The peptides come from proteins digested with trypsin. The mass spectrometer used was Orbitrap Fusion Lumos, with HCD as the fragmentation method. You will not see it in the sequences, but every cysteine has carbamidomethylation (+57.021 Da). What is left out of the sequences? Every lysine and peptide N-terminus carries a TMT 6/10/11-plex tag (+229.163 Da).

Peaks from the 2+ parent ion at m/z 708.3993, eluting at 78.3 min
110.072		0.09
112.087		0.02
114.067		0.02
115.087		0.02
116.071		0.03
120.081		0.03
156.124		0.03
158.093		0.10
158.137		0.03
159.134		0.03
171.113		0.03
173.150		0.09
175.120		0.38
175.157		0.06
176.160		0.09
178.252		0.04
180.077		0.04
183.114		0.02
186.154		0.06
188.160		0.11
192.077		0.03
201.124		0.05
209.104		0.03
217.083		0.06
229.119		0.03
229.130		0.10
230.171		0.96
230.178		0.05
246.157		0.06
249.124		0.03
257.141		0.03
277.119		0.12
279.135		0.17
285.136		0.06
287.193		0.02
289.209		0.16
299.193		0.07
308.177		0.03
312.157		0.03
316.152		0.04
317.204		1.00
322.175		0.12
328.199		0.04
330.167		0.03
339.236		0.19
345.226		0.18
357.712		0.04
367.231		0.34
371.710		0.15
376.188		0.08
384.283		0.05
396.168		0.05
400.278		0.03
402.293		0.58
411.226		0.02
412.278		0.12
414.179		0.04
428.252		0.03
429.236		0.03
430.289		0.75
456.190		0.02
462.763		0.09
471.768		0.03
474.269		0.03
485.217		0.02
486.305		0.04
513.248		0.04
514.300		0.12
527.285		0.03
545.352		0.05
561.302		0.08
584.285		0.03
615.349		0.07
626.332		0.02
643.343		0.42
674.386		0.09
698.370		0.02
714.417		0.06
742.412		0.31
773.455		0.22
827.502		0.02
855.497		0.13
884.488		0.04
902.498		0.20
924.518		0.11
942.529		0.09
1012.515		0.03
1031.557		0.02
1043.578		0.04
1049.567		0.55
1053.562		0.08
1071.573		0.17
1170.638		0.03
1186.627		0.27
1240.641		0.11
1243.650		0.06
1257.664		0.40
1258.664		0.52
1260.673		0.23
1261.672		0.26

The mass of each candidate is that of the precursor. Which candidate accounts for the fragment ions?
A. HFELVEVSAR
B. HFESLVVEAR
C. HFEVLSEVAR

C fits best. How many b and y ions match? 12 for A, 12 for B and 19 for C.

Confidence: 0.99
Assigned peaks:
y1	175.120
y2	246.157
y3	345.226
y4	474.269
y5	561.302
y6	674.386
y7	773.455
y8	902.498
y9	1049.567
b1	367.231
b2	514.300
b3	643.343
b4	742.412
b5	855.497
b5^2	428.252
b6	942.529
b6^2	471.768
b7	1071.573
b8	1170.638
y1-NH3	158.093
y2-NH3	229.130
y3-NH3	328.199
y8-H2O	884.488
y9-H2O	1031.557
b6-H2O	924.518
b6-H2O^2	462.763
b7-H2O	1053.562
b7-H2O^2	527.285
a1	339.236
a2	486.305
a3	615.349
a4	714.417
a5	827.502
a7	1043.578
internal LSE-H2O	312.157
internal SEV	316.152
internal LSE	330.167
internal FEV	376.188
internal EVLS	429.236
imm(H)	110.072
imm(R-NH3)	112.087
imm(F)	120.081
whole tag	230.171